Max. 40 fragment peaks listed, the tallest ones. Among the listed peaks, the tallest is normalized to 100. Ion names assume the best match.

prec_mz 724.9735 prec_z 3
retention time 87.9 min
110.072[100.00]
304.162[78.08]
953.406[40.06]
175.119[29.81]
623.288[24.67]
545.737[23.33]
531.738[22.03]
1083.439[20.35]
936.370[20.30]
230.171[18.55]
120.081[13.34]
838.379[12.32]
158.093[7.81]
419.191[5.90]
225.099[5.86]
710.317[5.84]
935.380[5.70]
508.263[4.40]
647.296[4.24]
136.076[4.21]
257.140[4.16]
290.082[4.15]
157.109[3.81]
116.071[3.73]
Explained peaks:
- 175.119: y1 +R
- 304.162: y2 +E
- 419.191: y3 +D
- 647.296: y5 +LD
- 936.370: y7 +C[Carbamidomethyl]E
- 1083.439: y8 +F
- 508.263: b2 +[TMT6plex]-YD
- 623.288: b3 +D
- 710.317: b4 +S
- 838.379: b5 +Q
- 953.406: b6 +D
- 545.737: b7²⁺ +H
- 935.380: b13²⁺
- 157.109: y1-H2O
- 158.093: y1-NH3
- 290.082: C[Carbamidomethyl]E internal
- 110.072: immonium H
- 120.081: immonium F
- 136.076: immonium Y
- 230.171: cleaved tag
Peptide call: [TMT6plex]-YDDSQDHFC[Carbamidomethyl]ELDDER
Match confidence: almost certain, 99%
Calculated mass: 2171.8905 Da
Error: +3.8 ppm
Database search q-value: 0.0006
Organism: Mus musculus
Order taken from the database: Y1-D2, C9-E10, L11-D12

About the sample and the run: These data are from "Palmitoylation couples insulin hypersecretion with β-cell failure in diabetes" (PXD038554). Organism(s): Mus musculus. The study asks how the depalmitoylation enzyme APT1 (Lypla1) shapes insulin secretion and β-cell failure in diabetes. Palmitoylated proteins were enriched by acyl-resin assisted capture from pancreatic islets of APT1 global knockout mice and profiled by TMT-labelled proteomics to find APT1 substrates, leading to Scamp1. The proteins were cleaved with trypsin. Instrument for these spectra: Q Exactive HF.